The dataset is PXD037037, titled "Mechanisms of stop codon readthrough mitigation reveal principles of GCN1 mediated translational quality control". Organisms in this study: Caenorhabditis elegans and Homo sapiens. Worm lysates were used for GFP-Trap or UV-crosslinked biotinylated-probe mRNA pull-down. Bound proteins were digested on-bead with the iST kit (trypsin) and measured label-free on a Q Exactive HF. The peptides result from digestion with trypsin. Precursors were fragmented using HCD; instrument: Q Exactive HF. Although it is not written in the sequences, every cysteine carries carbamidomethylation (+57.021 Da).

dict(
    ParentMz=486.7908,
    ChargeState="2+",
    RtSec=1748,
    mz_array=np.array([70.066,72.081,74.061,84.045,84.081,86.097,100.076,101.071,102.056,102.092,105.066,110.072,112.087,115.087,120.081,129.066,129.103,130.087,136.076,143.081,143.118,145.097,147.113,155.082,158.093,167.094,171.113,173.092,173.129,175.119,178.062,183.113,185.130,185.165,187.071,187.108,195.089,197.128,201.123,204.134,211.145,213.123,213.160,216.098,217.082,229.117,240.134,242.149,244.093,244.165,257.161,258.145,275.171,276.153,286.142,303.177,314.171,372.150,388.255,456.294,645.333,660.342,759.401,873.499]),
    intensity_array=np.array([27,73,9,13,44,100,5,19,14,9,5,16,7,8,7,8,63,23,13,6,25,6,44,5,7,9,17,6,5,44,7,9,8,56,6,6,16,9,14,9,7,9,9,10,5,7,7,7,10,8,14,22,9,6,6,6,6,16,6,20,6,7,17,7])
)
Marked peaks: 147.113 (y1 +K); 275.171 (y2 +Q); 388.255 (y3 +L); 171.113 (b2 +LG); 129.103 (y1-H2O); 130.087 (y1-NH3); 257.161 (y2-H2O); 258.145 (y2-NH3); 143.118 (a2); 286.142 (int GLD); 72.081 (imm(V)); 84.045 (imm(Q-NH3)); 84.081 (imm(K-NH3)); 86.097 (imm(L/I)); 101.071 (imm(Q))
Best match: LGLDVSLQK
Estimated confidence: toss-up
Could also be: VVGSELIQK [long shot]
More than one peptide fits the precursor and some of the fragments.
Neutral mass: 971.567 Da